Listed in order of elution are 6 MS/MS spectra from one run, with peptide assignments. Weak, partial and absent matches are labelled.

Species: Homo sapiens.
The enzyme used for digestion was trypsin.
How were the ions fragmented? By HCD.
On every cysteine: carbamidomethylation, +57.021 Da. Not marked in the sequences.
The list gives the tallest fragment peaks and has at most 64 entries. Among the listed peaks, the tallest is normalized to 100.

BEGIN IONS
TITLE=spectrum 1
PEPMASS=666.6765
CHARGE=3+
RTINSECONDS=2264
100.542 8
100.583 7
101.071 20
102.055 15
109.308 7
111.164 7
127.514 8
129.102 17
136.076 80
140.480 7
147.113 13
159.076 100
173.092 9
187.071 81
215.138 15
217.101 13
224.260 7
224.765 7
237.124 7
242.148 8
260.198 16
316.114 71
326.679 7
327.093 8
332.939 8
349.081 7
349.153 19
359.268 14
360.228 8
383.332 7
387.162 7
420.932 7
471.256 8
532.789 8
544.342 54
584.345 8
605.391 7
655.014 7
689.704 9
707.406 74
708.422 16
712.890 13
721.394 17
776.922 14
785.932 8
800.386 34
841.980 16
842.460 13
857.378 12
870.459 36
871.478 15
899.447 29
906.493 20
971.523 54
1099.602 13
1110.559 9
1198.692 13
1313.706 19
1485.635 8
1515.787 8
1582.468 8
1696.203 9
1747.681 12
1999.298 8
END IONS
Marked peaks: y(1) +K at 147.11; y(2) +L at 260.20; y(3) +V at 359.27; y(5) +GQ at 544.34; y(6) +Y at 707.41; y(7) +Y at 870.46; y(8) +T at 971.52; y(12)^2 at 721.39; y(15)^2 +EIQ at 906.49; b(2) +DA at 187.07; b(3) +E at 316.11; b(7) at 800.39; b(8) +V at 899.45; y(1)-H2O at 129.10; b(10)-H2O at 1110.56; a(2) at 159.08; internal-YGQ at 349.15; internal-QKDV at 471.26; Imm-Q at 101.07; Imm-E at 102.06; Imm-Y at 136.08
Candidate: DAEIQKDVQTYYGQVLK (confidence 0.99)

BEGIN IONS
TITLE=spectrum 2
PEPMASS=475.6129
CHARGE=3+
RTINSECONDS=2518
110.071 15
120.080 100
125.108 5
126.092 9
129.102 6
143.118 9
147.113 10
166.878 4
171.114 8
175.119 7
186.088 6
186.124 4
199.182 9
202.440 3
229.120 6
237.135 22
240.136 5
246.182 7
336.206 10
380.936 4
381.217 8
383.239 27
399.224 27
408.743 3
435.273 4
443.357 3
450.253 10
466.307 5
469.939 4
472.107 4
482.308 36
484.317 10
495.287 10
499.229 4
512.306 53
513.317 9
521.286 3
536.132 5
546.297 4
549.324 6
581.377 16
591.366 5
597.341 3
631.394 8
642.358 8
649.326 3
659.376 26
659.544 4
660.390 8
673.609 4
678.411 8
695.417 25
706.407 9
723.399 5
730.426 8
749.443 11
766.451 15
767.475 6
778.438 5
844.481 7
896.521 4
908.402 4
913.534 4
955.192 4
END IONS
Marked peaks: y(1) +K at 147.11; y(2) +V at 246.18; y(3) +H at 383.24; y(4) +V at 482.31; y(5) +V at 581.38; y(6) +N at 695.42; y(7) +A at 766.45; y(8) +F at 913.53; b(1) +[+42.0106]-K at 171.11; b(3) +LD at 399.22; b(4) +L at 512.31; b(5) +F at 659.38; b(6) +A at 730.43; y(1)-H2O at 129.10; y(7)-NH3 at 749.44; b(3)-H2O at 381.22; b(4)-NH3 at 495.29; b(5)-NH3 at 642.36; a(1) at 143.12; a(4) at 484.32; precursor-NH3^3 at 469.94; internal-AN at 186.09; internal-LD at 229.12; internal-VH at 237.14; internal-VVH at 336.21; internal-VVHV at 435.27; Imm-H at 110.07; Imm-F at 120.08
Candidate: [+42.0106]-KLDLFANVVHVK (confidence 0.99)

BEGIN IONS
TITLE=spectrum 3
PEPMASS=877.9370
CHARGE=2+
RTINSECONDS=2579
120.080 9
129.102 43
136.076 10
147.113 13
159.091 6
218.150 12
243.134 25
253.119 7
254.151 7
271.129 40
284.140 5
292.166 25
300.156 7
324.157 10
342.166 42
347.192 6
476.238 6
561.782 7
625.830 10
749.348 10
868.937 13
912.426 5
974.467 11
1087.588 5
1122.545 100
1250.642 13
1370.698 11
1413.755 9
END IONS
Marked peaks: y(1) +K at 147.11; y(2) +A at 218.15; y(3) +E at 347.19; y(4) +E at 476.24; y(6) +SW at 749.35; y(9) +PLY at 1122.55; y(9)^2 at 561.78; y(10) +K at 1250.64; y(10)^2 at 625.83; b(2) +[+42.0106]-DL at 271.13; b(3) +A at 342.17; y(1)-H2O at 129.10; b(2)-H2O at 253.12; b(3)-H2O at 324.16; a(2) at 243.13; precursor-H2O^2 at 868.94; internal-YK at 292.17; Imm-Y at 136.08; Imm-W at 159.09
Candidate: [+42.0106]-DLAYKPLYSWEEAK (confidence 0.99)

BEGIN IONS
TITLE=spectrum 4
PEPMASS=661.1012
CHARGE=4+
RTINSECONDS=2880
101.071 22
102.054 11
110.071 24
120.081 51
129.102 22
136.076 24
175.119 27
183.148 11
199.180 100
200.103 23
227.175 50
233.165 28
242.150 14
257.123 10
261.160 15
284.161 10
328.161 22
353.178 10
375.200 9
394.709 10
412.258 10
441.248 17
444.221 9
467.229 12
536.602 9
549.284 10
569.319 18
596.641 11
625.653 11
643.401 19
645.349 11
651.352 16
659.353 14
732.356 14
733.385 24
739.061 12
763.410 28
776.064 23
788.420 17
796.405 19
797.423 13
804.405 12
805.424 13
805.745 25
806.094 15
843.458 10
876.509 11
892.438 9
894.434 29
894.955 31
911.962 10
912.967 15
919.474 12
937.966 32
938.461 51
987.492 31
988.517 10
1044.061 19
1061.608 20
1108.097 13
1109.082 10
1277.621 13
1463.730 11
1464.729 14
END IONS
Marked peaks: y(1) +R at 175.12; y(3) +YE at 467.23; y(5) +AI at 651.35; y(6) +H at 788.42; y(6)^2 at 394.71; y(10) at 1277.62; y(11)^2 +W at 732.36; y(12)^2 +K at 796.41; y(14)^2 +PV at 894.43; y(14)^3 at 596.64; y(15)^2 +S at 937.97; y(15)^3 at 625.65; y(16)^2 +V at 987.49; y(17)^2 +L at 1044.06; y(18)^2 +Q at 1108.10; y(18)^3 at 739.06; y(20)^3 +AQ at 805.42; b(2) +LL at 227.18; a(2) at 199.18; internal-VSP at 284.16; internal-SPVK at 412.26; internal-LAQQ at 441.25; Imm-Q at 101.07; Imm-E at 102.05; Imm-H at 110.07; Imm-Y at 136.08; y(15)^2 iso1 at 938.46
Candidate: LLAQQLVSPVKWEQTMHAIYER with an M+1 precursor (confidence 0.55) or LLAQ[+0.9840]QLVSPVKWEQTMHAIYER (confidence 0.20) or LLAQQ[+0.9840]LVSPVKWEQTMHAIYER (confidence 0.15)

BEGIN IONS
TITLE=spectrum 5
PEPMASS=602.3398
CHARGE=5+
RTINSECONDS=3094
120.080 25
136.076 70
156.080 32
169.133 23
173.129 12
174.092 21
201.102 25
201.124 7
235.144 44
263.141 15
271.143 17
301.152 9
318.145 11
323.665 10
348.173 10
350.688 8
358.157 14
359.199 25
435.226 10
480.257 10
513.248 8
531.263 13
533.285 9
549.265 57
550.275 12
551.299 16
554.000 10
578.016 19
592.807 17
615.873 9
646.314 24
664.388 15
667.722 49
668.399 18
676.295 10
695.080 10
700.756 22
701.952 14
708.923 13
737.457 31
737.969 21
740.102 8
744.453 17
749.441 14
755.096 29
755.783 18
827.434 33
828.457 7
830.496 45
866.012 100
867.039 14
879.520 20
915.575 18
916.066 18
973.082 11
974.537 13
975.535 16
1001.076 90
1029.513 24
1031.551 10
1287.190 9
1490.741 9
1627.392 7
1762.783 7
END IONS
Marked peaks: y(3) +DPK at 359.20; y(13)^2 at 737.46; y(14)^2 +W at 830.50; y(14)^3 at 554.00; y(15)^2 +A at 866.01; y(18)^2 +GNV at 1001.08; y(18)^3 at 667.72; y(19)^3 +V at 700.76; y(20)^3 +Y at 755.10; b(4) at 435.23; b(5) +N at 549.27; b(6) +P at 646.31; b(3)-H2O at 318.15; b(5)-H2O at 531.26; internal-TV-CO at 173.13; internal-TV at 201.12; internal-VY-CO at 235.14; internal-VY at 263.14; internal-VGN at 271.14; Imm-F at 120.08; Imm-Y at 136.08
Candidate: FSTVNPVYVGNVAWAHILALRALRDPK (confidence 0.90)

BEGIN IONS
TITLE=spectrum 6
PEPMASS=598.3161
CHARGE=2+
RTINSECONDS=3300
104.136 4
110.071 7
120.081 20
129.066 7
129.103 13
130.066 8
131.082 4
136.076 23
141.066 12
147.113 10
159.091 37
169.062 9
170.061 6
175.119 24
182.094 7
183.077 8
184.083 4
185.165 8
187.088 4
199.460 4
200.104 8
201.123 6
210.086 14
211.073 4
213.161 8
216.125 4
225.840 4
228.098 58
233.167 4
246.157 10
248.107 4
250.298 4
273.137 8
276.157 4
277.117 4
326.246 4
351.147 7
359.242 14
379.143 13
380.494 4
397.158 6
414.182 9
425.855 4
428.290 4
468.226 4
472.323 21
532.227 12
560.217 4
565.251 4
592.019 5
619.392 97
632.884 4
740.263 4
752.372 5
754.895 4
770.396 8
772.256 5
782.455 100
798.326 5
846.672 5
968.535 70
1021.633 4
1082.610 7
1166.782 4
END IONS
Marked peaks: y(1) +R at 175.12; y(2) +A at 246.16; y(3) +L at 359.24; y(4) +L at 472.32; y(5) +F at 619.39; y(6) +Y at 782.46; y(7) +W at 968.54; b(2) +[+42.0106]-AN at 228.10; b(2)-H2O at 210.09; b(2)-NH3 at 211.07; b(4)-NH3 at 560.22; a(2) at 200.10; Imm-F at 120.08; Imm-Y at 136.08; Imm-W at 159.09
Candidate: [+42.0106]-ANWYFLLAR (confidence 0.99)